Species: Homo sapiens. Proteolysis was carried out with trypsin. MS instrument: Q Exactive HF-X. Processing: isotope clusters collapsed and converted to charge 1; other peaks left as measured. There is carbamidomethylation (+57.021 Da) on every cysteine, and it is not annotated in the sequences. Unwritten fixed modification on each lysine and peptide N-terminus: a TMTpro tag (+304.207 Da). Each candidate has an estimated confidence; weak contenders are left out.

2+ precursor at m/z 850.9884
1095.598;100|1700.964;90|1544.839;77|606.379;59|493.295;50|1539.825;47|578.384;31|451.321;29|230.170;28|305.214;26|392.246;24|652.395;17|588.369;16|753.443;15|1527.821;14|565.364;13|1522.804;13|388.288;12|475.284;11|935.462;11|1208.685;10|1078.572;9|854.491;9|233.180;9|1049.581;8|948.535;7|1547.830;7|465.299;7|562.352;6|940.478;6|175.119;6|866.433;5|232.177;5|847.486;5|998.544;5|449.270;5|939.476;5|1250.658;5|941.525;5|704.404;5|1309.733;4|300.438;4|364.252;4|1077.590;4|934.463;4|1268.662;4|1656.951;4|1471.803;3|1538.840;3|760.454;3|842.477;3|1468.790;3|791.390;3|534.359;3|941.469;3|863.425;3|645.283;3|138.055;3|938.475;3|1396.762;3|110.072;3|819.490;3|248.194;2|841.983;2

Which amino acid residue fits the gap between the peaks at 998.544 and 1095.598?
Gap 97.054: proline (P), residue mass 97.053.

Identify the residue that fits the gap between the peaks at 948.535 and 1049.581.
With a residue mass of 101.048, threonine (T) matches the gap of 101.046.

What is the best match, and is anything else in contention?
STLPGSTTSNK
Chance of being right: 99%

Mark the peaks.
[(451.32, "y1"), (565.36, "y2"), (652.40, "y3"), (753.44, "y4"), (854.49, "y5"), (941.53, "y6"), (998.54, "y7"), (1095.60, "y8"), (1208.69, "y9"), (1309.73, "y10"), (392.25, "b1"), (493.30, "b2"), (606.38, "b3"), (760.45, "b5"), (847.49, "b6"), (948.54, "b7"), (1049.58, "b8"), (1250.66, "b10"), (1077.59, "y8-H2O"), (1078.57, "y8-NH3"), (475.28, "b2-H2O"), (588.37, "b3-H2O"), (364.25, "a1"), (465.30, "a2"), (578.38, "a3"), (819.49, "a6"), (841.98, "p-H2O 2+"), (842.48, "p-NH3 2+"), (1700.96, "p"), (305.21, "cleaved tag")]

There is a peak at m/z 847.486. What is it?
mz=847.486; ion=b6; description=the first 6 residues (STLPGS), charge 1+

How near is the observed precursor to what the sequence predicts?
Using the theoretical m/z of 850.9874, one obtains an error of +1.2 ppm.